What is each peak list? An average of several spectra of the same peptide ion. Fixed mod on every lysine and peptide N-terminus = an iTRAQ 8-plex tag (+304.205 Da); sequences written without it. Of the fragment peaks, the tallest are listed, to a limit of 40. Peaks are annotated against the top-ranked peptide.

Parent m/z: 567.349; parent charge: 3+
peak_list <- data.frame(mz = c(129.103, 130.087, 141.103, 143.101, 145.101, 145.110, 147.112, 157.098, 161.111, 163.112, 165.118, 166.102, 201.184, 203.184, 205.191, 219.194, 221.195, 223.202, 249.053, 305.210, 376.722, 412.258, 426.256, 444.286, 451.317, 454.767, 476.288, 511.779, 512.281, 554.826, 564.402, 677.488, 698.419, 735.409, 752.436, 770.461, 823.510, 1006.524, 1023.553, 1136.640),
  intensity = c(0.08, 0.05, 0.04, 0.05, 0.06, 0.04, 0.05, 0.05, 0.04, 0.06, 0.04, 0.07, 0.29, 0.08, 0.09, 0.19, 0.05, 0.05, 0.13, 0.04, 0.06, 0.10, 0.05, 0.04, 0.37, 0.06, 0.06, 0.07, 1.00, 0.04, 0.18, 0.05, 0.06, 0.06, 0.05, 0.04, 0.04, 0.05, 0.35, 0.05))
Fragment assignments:
451.317 y1 +K
564.402 y2 +I
677.488 y3 +I
752.436 b4
376.722 b4++
426.256 b5++ +V
454.767 b6++ +G
1023.553 b7 +D
512.281 b7++
1136.640 b8 +I
735.409 b4-NH3
1006.524 b7-NH3
129.103 internal-GV-CO
157.098 internal-GV
305.210 intact tag
ID: RYAGVGDIIK
Match confidence: 99%
Modifications: only the fixed ones
Monoisotopic mass: 1699.0242 Da
Share of listed intensity explained: 58%
Taxon: Escherichia coli

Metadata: The sample was prepared from Escherichia coli. These are HCD spectra.